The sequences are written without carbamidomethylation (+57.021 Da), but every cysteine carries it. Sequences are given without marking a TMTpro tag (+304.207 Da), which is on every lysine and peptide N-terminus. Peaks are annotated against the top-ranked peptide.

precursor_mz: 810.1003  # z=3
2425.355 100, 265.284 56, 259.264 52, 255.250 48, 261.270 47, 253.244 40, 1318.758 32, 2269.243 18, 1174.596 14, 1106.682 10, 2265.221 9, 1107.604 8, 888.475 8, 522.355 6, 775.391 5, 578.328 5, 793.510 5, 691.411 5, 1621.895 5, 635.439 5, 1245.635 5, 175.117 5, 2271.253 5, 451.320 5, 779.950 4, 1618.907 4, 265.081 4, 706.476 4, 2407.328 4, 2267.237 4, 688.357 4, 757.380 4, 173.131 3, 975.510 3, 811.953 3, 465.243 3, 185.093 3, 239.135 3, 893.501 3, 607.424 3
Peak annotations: y1 at 451.32, y2 at 522.36, y3 at 635.44, y4 at 706.48, y5 at 793.51, b4 at 688.36, b5 at 775.39, b6 at 888.48, b7 at 975.51, b9 at 1174.60, b10 at 1245.64, b5-H2O at 757.38
Top hit: NPDGSLSQAAMMQSALAK, 90%
PTMs: only the fixed ones
Precursor mass error: +1.8 ppm
Share of listed intensity explained: 12%
Bonds covered: 11 of 17
Probable co-eluting peptide: CILTTVDPDTGIIDRK (3+, m/z 809.12): b2 at 578.33, y2 at 607.42, b3 at 691.41, b5 at 893.50, y7 at 1106.68, b7 at 1107.60, y9 at 1318.76

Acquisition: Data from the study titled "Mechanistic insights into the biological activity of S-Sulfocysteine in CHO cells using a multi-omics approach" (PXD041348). Sample: Cricetulus griseus. Sample conditions: run type: fraction series; strain: CHO-K1 GS; material: cells; extract: tryptic peptides, high pH reversed-phase fraction; fraction: fraction 3. The digesting enzyme was trypsin. These spectra were measured on timsTOF Pro.